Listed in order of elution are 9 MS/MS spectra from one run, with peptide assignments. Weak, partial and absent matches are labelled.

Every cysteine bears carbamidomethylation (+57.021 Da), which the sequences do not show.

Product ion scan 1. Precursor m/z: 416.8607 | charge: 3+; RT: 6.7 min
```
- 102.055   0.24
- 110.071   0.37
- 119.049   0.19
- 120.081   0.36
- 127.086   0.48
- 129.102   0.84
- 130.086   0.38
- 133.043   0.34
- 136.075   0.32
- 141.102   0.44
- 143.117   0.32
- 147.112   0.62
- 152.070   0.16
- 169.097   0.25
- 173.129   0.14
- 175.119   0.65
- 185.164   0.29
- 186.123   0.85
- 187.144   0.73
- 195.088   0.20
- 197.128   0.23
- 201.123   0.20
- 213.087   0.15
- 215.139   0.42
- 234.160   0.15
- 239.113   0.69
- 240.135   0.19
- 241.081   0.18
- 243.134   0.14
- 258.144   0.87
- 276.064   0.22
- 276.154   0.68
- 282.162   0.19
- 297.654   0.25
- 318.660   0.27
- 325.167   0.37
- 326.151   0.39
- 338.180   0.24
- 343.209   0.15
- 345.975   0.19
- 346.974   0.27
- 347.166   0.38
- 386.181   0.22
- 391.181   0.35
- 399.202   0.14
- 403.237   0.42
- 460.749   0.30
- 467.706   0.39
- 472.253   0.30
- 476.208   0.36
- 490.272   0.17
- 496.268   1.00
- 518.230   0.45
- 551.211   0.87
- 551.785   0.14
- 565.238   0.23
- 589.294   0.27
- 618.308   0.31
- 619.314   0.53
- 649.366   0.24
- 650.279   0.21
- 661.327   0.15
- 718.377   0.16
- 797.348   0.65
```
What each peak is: 147.112 = y1, 276.154 = y2, 391.181 = y3, 551.211 = y4, 650.279 = y5, 797.348 = y6, 467.706 = y7 2+, 518.230 = y8 2+, 129.102 = y1-H2O, 130.086 = y1-NH3, 258.144 = y2-H2O, 186.123 = a2, 338.180 = int VTH, 386.181 = int THF, 102.055 = E immonium, 110.071 = H immonium, 120.081 = F immonium, 133.043 = C(cam) immonium
Top candidate: NVTHFVCDEK (very high, 99%)
Theoretical neutral mass: 1247.5605 Da; Precursor error: -0.2 ppm; Backbone bonds with an ion: 8 of 9; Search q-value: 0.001; Precursor neutral mass: 1247.560 Da; Residues the ladder does not order: N1-V2

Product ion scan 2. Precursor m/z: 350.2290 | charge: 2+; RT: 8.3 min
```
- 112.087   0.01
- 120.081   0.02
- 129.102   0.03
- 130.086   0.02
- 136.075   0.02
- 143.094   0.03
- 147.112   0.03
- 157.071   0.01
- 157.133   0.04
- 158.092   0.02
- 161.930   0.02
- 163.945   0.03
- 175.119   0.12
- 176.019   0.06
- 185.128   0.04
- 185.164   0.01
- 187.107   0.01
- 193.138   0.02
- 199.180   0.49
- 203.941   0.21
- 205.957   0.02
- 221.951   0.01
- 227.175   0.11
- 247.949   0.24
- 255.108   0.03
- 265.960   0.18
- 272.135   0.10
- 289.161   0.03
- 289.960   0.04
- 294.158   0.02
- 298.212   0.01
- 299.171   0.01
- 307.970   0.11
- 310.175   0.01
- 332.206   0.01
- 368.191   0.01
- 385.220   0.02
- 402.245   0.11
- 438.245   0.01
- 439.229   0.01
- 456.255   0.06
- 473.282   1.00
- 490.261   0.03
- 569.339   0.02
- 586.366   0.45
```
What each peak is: 175.119 = y1, 402.245 = y4, 473.282 = y5, 586.366 = y6, 227.175 = b2, 298.212 = b3, 158.092 = y1-NH3, 385.220 = y4-NH3, 456.255 = y5-NH3, 569.339 = y6-NH3, 199.180 = a2, 157.133 = int LA-CO, 185.128 = int LA, 299.171 = int AAGV, 112.087 = R-NH3 immonium
Top candidate: LLAAGVR (moderate, 65%)
Precursor neutral mass: 698.443 Da

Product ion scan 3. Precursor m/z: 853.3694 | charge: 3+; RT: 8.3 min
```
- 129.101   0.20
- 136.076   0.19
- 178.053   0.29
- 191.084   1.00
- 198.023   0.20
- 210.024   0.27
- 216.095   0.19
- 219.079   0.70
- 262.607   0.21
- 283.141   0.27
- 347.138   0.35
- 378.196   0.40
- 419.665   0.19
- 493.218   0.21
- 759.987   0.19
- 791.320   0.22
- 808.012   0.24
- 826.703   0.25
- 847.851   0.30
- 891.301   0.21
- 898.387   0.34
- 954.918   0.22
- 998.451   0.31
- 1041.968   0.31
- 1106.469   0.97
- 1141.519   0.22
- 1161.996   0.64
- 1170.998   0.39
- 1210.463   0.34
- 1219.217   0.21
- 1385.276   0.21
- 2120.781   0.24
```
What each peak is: 378.196 = y4, 493.218 = y5, 1210.463 = y11, 791.320 = y14 2+, 847.851 = y15 2+, 898.387 = y16 2+, 954.918 = y17 2+, 998.451 = y18 2+, 1041.968 = y19 2+, 1106.469 = y20 2+, 219.079 = b2, 347.138 = b3, 129.101 = y1-H2O, 1161.996 = y21-NH3 2+, 191.084 = a2, 216.095 = int TN
Top candidate: M[Oxidation]AQESSLTINEKDEEETNDSSGK (high, 90%)
Theoretical neutral mass: 2557.0974 Da; Precursor error: -4.3 ppm; Backbone bonds with an ion: 11 of 22; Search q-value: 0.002; Precursor neutral mass: 2557.086 Da; Residues the ladder does not order: M1-A2, N10-K12, D13-N18, S20-K23

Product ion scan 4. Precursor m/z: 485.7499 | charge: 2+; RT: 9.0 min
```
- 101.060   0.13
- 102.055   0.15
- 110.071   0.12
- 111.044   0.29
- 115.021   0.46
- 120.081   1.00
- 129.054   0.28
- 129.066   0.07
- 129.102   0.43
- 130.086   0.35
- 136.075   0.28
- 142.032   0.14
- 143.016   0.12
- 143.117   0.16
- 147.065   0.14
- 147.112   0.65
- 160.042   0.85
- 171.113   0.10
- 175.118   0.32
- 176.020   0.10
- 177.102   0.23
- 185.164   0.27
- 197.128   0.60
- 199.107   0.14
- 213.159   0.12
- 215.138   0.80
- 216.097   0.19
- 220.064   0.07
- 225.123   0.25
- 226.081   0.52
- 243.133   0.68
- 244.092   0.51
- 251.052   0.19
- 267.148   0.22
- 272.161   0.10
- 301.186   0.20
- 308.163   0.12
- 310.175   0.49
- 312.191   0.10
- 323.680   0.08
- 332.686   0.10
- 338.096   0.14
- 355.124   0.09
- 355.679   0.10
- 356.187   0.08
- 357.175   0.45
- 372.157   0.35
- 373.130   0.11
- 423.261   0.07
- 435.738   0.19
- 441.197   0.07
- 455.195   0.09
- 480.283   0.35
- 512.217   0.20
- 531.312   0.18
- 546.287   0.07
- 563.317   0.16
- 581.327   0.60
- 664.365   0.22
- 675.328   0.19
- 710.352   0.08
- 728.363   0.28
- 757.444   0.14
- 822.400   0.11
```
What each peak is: 147.112 = y1, 310.175 = y2, 423.261 = y3, 480.283 = y4, 581.327 = y5, 728.363 = y6, 243.133 = b2, 129.102 = y1-H2O, 130.086 = y1-NH3, 563.317 = y5-H2O, 664.365 = y6-CH4SO, 710.352 = y6-H2O, 355.679 = y6-H2O 2+, 225.123 = b2-H2O, 372.157 = b3-H2O, 102.055 = a1, 215.138 = a2, 272.161 = int TGL, 136.075 = Y immonium
Top candidate: ELM[Oxidation]TGLYK (high, 95%)
Theoretical neutral mass: 969.4841 Da; Precursor error: +1.2 ppm; Backbone bonds with an ion: 6 of 7; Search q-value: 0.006; Precursor neutral mass: 969.485 Da; Residues the ladder does not order: E1-L2

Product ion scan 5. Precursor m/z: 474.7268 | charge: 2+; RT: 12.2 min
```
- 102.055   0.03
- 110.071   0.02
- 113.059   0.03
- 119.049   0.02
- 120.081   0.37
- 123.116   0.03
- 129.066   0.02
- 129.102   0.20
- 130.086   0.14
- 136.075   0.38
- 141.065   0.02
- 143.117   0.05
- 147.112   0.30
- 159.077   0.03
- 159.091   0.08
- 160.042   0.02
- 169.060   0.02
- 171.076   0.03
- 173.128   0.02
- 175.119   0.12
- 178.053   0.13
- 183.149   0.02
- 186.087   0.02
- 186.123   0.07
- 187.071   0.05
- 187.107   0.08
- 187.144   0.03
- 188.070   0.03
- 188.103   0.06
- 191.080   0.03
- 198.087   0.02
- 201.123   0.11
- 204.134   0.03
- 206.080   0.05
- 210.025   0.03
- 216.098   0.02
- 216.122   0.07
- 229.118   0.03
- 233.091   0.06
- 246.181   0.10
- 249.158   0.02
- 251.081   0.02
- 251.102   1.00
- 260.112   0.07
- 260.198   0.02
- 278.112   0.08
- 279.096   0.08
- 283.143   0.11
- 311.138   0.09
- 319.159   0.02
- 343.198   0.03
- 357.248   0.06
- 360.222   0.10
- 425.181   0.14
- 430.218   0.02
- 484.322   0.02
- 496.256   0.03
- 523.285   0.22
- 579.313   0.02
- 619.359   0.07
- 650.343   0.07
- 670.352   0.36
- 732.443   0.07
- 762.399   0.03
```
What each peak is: 147.112 = y1, 246.181 = y2, 360.222 = y3, 523.285 = y4, 670.352 = y5, 279.096 = b2, 129.102 = y1-H2O, 130.086 = y1-NH3, 343.198 = y3-NH3, 251.102 = a2, 278.112 = int YN, 283.143 = int YF-CO, 311.138 = int YF, 425.181 = int FYN, 120.081 = F immonium, 136.075 = Y immonium
Top candidate: DYFYNVK (high, 85%)
Theoretical neutral mass: 947.4389 Da; Precursor error: +0.2 ppm; Backbone bonds with an ion: 5 of 6; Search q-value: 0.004; Precursor neutral mass: 947.439 Da; Residues the ladder does not order: D1-Y2

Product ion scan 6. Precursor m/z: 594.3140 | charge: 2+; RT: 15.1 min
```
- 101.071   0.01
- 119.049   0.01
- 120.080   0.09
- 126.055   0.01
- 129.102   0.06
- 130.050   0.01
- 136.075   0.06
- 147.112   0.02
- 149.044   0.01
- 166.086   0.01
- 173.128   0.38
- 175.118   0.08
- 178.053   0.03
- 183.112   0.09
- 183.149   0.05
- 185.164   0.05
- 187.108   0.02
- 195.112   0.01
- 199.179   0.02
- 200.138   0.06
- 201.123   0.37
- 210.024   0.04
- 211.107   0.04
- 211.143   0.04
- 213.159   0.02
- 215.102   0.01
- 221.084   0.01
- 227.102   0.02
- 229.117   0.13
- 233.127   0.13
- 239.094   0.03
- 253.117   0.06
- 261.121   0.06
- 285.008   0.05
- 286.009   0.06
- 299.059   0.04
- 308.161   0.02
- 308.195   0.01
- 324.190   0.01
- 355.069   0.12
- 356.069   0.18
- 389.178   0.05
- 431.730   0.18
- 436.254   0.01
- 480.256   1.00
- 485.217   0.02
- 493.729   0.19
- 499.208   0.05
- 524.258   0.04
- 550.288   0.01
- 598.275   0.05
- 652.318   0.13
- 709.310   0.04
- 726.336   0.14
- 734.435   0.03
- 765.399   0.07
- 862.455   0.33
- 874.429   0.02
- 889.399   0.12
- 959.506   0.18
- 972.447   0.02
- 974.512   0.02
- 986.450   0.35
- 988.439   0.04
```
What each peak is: 175.118 = y1, 524.258 = y3, 652.318 = y4, 765.399 = y5, 862.455 = y6, 431.730 = y6 2+, 959.506 = y7, 480.256 = y7 2+, 229.117 = b2, 211.107 = b2-H2O, 308.161 = b3-H2O, 201.123 = a2, 183.149 = int PI-CO, 195.112 = int PP, 211.143 = int PI, 308.195 = int PPI, 436.254 = int PPIQ, 101.071 = Q immonium, 136.075 = Y immonium
Top candidate: EVPPIQWYR (high, 95%)
Theoretical neutral mass: 1186.6135 Da; Precursor error: -0.0 ppm; Backbone bonds with an ion: 6 of 8; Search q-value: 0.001; Precursor neutral mass: 1186.613 Da; Residues the ladder does not order: E1-V2, W7-Y8

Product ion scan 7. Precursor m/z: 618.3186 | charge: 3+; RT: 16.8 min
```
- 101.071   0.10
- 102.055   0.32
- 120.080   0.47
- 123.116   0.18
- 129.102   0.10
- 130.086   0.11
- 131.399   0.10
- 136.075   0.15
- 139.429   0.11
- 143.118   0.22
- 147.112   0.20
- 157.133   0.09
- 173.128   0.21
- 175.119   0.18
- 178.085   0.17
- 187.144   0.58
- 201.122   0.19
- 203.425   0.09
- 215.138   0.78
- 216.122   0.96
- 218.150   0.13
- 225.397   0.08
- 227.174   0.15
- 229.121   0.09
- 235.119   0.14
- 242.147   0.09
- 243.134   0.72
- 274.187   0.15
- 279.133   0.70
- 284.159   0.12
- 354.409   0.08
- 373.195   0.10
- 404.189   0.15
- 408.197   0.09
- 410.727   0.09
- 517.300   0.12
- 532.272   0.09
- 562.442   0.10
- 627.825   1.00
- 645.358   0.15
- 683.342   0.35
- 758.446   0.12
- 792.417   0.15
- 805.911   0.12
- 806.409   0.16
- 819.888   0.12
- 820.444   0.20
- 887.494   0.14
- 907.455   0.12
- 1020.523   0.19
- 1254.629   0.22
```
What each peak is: 175.119 = y1, 274.187 = y2, 532.272 = y4, 645.358 = y5, 792.417 = y6, 907.455 = y7, 1020.523 = y8, 1254.629 = y10, 627.825 = y10 2+, 805.911 = y13 2+, 243.134 = b2, 683.342 = y11-NH3 2+, 215.138 = a2, 235.119 = int PH, 101.071 = Q immonium, 102.055 = E immonium, 120.080 = F immonium, 806.409 = y13 2+ isotope
Top candidate: IEVEQPHLDFIEEVR (very high, 99%)
Theoretical neutral mass: 1851.9367 Da; Precursor error: -1.5 ppm; Backbone bonds with an ion: 9 of 14; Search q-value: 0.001; Precursor neutral mass: 1851.934 Da; Residues the ladder does not order: I1-E2, V3-Q5, P6-H7

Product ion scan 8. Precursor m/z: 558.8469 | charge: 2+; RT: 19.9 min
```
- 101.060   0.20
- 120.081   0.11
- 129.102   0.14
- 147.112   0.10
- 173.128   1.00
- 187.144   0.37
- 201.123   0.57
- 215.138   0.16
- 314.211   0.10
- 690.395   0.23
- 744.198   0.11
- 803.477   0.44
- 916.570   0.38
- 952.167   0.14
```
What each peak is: 147.112 = y1, 690.395 = y6, 803.477 = y7, 916.570 = y8, 201.123 = b2, 314.211 = b3, 129.102 = y1-H2O, 173.128 = a2
Top candidate: SIILELLSTK (high, 85%)
Theoretical neutral mass: 1115.6802 Da; Precursor error: -0.8 ppm; Backbone bonds with an ion: 4 of 9; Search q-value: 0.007; Precursor neutral mass: 1115.679 Da; Residues the ladder does not order: S1-I2, E5-T9

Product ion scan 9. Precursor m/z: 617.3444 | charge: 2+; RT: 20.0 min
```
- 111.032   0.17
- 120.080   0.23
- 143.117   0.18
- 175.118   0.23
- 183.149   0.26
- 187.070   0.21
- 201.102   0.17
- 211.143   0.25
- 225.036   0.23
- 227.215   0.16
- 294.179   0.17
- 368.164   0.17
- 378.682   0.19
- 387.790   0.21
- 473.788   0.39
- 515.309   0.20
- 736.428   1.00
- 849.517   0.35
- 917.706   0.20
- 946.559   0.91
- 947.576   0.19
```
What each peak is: 175.118 = y1, 736.428 = y6, 849.517 = y7, 946.559 = y8, 473.788 = y8 2+, 187.070 = b2, 515.309 = y9-H2O 2+, 183.149 = int PL-CO, 211.143 = int PL, 120.080 = F immonium
Top candidate: ADTPLTLFLSR (high, 90%)
Theoretical neutral mass: 1232.6765 Da; Precursor error: -1.8 ppm; Backbone bonds with an ion: 5 of 10; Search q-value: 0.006; Precursor neutral mass: 1232.674 Da; Residues the ladder does not order: A1-D2, T6-S10

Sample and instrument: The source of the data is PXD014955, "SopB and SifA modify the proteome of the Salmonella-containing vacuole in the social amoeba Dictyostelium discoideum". The study covers Dictyostelium discoideum and Salmonella enterica subsp. enterica serovar Typhimurium str. 14028S. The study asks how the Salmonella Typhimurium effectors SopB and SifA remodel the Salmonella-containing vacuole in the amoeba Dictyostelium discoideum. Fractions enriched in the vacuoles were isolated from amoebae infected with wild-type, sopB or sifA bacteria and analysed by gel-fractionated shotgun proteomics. Sample conditions: fraction: gel slice 1. The enzyme used for digestion was trypsin. The fragmentation method was HCD, and the measurements were made on Q Exactive.